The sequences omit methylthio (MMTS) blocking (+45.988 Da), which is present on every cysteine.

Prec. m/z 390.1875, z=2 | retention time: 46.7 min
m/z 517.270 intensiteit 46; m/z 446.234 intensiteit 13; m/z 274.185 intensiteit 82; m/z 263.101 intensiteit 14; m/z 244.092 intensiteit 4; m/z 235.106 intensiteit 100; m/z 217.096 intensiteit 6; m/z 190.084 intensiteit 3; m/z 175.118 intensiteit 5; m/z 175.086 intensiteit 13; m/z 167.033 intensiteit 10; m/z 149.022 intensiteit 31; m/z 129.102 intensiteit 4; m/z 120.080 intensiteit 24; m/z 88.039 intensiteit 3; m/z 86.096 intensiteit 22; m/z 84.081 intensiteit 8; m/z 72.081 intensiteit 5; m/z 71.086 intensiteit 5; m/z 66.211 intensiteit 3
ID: DFAGDVR
Match confidence: almost certain
Mods: none; Molecular formula: C33H50N10O12; Precursor mass error: -0.7 ppm; Explained intensity: 74%; Bond coverage: 4 of 6; Source protein: Endoplasmic reticulum vesicle protein 25 (ERV25, P54837); Location: 79-85; Residues the ladder does not order: D1-F2, G4-D5
Ion assignments: 175.12 y1, 274.19 y2, 446.23 y4, 517.27 y5, 263.10 b2, 88.04 a1, 235.11 a2, 244.09 internal AGD, 72.08 immonium V, 120.08 immonium F

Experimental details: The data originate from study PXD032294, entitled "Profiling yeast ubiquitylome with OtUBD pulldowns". The sample is from Saccharomyces cerevisiae. Experimental condition: material: whole cell lysate, affinity pulldown eluate; medium: YPD; time: mid-exponential phase. Enzyme: trypsin. Instrument used: Q Exactive.